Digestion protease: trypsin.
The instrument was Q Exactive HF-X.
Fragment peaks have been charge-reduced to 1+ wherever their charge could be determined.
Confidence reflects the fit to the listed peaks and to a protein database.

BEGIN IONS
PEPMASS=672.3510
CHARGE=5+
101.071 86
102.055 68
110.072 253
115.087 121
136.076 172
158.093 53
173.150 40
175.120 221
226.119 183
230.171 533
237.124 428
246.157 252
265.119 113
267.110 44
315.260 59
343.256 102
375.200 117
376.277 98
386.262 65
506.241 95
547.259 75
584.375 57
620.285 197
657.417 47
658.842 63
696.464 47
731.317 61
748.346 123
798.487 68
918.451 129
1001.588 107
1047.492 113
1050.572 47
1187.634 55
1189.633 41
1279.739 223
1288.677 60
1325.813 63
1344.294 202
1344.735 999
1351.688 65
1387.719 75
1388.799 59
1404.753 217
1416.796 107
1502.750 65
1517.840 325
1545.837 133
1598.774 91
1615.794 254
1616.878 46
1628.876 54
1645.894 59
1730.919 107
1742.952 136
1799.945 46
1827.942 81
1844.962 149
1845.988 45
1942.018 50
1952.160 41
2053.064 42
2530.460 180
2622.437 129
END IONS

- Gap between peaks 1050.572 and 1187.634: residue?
  Peak-to-peak difference 137.062; matches histidine (H), residue mass 137.059.

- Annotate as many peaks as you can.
  - y1+, 175.120
- y2+, 246.157
- y3+, 375.200
- y4+, 506.241
- y5+, 620.285
- y6+, 748.346
- y8+, 918.451
- y9+, 1047.492
- y10+, 1404.753
- y11+, 1517.840
- y12+, 1645.894
- y13+, 1742.952
- b2+, 265.119
- b7+, 1050.572
- b8+, 1187.634
- b9++, 658.842
- b10+, 1387.719
- b12+, 1615.794
- y1-NH3+, 158.093
- y6-NH3+, 731.317
- y12-NH3+, 1628.876
- b12-NH3+, 1598.774
- a2+, 237.124
- int. PQ, 226.119
- int. HE, 267.110
- int. EGLK[TMT6plex], 657.417
- int. PQLK[TMT6plex], 696.464
- immonium Q, 101.071
- immonium E, 102.055
- immonium H, 110.072
- immonium Y, 136.076
- tag ion, 230.171

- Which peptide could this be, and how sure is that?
  TYEEGLK[TMT6plex]HEANNPQLK[TMT6plex]EGLQNMEAR [99%]

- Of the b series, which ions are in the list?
  b2, b7, b8, b9, b10 and b12.

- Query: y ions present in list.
  y1, y2, y3, y4, y5, y6, y8, y9, y10, y11, y12 and y13.